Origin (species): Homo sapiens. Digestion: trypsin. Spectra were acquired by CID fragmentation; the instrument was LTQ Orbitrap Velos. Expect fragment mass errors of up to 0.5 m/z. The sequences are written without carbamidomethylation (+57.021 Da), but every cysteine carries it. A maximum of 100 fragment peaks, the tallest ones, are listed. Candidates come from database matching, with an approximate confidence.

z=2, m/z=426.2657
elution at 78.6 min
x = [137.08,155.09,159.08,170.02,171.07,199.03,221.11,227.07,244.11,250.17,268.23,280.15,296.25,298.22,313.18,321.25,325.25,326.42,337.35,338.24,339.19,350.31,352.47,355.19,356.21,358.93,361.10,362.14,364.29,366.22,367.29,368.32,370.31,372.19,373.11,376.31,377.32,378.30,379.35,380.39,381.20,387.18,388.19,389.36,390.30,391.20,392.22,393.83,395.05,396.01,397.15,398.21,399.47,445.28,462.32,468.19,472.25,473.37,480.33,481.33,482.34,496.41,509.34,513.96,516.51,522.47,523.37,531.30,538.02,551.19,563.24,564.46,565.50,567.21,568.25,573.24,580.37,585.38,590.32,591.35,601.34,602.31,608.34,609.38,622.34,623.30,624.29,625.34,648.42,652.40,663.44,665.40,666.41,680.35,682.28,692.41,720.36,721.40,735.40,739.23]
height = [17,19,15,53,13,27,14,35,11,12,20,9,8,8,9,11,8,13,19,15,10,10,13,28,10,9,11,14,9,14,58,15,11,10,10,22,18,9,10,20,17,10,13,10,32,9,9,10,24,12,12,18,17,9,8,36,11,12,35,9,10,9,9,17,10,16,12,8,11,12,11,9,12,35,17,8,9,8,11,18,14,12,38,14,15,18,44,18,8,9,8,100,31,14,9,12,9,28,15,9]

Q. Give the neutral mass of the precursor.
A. First m/z − 1.00728, then × 2: 850.517 Da.

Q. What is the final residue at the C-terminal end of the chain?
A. Lysine (K)

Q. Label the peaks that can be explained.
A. 155.09 -> y1 +K(+8) | 268.23 -> y2 +L | 367.29 -> y3 +V | 480.33 -> y4 +I | 608.34 -> y5 +Q | 665.40 -> y6 +G | 244.11 -> b2 +WG | 372.19 -> b3 +Q | 137.08 -> y1-18 | 250.17 -> y2-18 | 468.19 -> b4-17 | 680.35 -> b6-17 | 368.32 -> y3 isotope | 481.33 -> y4 isotope | 609.38 -> y5 isotope | 666.41 -> y6 isotope

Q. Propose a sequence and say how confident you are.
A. WGQIVLK(+8), 0.99